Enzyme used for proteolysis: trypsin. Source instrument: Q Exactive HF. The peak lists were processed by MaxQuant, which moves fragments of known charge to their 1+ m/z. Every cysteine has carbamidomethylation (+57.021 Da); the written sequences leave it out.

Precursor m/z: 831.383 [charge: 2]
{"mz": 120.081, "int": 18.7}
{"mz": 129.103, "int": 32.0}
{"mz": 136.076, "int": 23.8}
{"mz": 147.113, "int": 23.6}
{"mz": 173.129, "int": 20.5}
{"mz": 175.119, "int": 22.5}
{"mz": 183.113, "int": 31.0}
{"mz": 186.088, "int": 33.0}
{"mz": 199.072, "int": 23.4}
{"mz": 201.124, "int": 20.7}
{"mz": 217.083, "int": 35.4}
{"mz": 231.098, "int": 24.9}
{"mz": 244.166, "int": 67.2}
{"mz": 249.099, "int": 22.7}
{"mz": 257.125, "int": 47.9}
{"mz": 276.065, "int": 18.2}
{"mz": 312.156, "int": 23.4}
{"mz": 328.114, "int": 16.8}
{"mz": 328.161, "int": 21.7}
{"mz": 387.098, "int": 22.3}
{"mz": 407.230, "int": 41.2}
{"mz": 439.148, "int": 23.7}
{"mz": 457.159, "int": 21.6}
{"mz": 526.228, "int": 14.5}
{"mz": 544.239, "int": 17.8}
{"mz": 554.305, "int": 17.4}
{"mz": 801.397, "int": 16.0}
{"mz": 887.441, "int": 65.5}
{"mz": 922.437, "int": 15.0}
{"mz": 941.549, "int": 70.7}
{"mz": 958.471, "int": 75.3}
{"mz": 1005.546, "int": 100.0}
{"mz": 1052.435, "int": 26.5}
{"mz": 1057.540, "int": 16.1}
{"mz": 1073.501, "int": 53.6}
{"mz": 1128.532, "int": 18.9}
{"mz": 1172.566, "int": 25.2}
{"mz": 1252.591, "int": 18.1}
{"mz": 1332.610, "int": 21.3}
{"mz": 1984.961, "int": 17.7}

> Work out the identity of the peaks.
{"y1": 147.11, "y2": 244.17, "y3": 407.23, "y7": 887.44, "y8": 958.47, "y9": 1057.54, "y10": 1172.57, "y11": 1332.61, "b2": 201.12, "y1-H2O": 129.10, "b2-H2O": 183.11, "b3-H2O": 312.16, "a2": 173.13, "immonium Y": 136.08}

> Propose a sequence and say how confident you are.
VTECDVASYVMYPK
Match probability: 0.99

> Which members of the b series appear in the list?
b2.

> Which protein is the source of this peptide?
Pyruvate carboxylase (SMACR_05967, A0A8S8ZUM7), residues 971 to 984.

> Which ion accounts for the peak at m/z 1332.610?
m/z 1332.610 is y11: the last 11 residues (CDVASYVMYPK), charge 1+.